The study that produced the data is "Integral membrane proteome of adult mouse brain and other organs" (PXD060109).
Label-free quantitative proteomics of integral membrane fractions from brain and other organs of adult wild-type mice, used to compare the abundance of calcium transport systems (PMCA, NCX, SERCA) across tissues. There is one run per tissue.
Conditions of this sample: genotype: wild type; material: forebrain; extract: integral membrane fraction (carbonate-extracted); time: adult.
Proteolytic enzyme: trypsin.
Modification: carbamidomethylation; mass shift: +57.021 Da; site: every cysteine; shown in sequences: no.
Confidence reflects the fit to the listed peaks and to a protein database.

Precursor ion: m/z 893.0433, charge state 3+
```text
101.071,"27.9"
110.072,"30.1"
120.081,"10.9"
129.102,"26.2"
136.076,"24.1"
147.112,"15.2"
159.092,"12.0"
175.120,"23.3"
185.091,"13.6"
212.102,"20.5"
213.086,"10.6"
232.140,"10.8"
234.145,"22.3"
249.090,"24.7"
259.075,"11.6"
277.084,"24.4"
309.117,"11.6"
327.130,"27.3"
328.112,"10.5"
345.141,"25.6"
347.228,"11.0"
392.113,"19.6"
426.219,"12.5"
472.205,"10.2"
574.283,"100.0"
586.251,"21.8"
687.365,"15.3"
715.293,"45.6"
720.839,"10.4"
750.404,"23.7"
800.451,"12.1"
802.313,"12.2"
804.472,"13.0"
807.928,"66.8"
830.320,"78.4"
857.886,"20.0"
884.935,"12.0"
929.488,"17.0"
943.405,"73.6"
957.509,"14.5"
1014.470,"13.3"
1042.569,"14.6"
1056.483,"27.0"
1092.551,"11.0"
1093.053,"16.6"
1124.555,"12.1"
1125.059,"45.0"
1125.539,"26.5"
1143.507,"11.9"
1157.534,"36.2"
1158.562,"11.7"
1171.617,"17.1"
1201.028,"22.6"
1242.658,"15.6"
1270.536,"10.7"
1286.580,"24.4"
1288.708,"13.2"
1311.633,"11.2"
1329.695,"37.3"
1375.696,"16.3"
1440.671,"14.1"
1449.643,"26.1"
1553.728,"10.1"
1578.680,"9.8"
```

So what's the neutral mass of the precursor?
Mass (neutral) 2676.108 Da, computed as (m/z − 1.00728) × 3.

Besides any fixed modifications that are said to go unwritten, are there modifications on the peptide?
Yep: oxidation on M1.

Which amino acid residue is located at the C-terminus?
R = arginine.

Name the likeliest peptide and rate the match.
M(+15.99)EDEEELAHQYETIIDECGHGR
Est. probability: 99%
Next best: -

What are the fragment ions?
175.120 -> y1; 232.140 -> y2; 426.219 -> y4; 586.251 -> y5; 715.293 -> y6; 830.320 -> y7; 943.405 -> y8; 472.205 -> y8++; 1056.483 -> y9; 1157.534 -> y10; 1286.580 -> y11; 1449.643 -> y12; 857.886 -> y14++; 1014.470 -> y17++; 1143.507 -> y19++; 1201.028 -> y20++; 277.084 -> b2; 392.113 -> b3; 213.086 -> b2-CH4SO; 259.075 -> b2-H2O; 328.112 -> b3-CH4SO; 802.313 -> b13-H2O++; 249.090 -> a2; 101.071 -> Imm-Q; 110.072 -> Imm-H; 136.076 -> Imm-Y

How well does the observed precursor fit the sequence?
Calculated m/z: 893.0429; error: +0.5 ppm.